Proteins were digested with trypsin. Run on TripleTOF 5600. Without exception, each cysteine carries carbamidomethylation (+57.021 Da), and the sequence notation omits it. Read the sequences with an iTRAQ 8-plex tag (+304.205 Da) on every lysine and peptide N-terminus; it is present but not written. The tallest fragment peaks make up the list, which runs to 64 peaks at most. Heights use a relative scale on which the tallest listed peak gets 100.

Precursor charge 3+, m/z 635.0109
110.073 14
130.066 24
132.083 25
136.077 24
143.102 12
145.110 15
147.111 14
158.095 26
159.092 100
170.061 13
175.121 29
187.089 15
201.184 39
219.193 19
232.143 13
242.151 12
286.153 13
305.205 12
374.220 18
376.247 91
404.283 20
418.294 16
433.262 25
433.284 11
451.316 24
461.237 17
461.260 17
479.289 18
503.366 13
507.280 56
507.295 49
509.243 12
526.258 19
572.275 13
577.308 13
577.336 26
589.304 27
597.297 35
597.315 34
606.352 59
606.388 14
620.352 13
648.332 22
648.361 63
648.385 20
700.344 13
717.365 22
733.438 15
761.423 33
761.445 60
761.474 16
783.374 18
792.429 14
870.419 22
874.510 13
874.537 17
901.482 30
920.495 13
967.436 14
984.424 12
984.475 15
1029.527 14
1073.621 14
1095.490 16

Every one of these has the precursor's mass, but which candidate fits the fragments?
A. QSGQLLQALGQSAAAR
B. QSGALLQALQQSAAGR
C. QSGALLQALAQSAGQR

Option B, QSGALLQALQQSAAGR.

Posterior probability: 99%
What each peak is: 175.12 y1 | 232.14 y2 | 374.22 y4 | 589.30 y6 | 717.37 y7 | 901.48 y9 | 1029.53 y10 | 577.34 b3 | 648.36 b4 | 761.45 b5 | 874.54 b6 | 1073.62 b8 | 158.10 y1-NH3 | 286.15 y3-NH3 | 572.28 y6-NH3 | 700.34 y7-NH3 | 242.15 int. GAL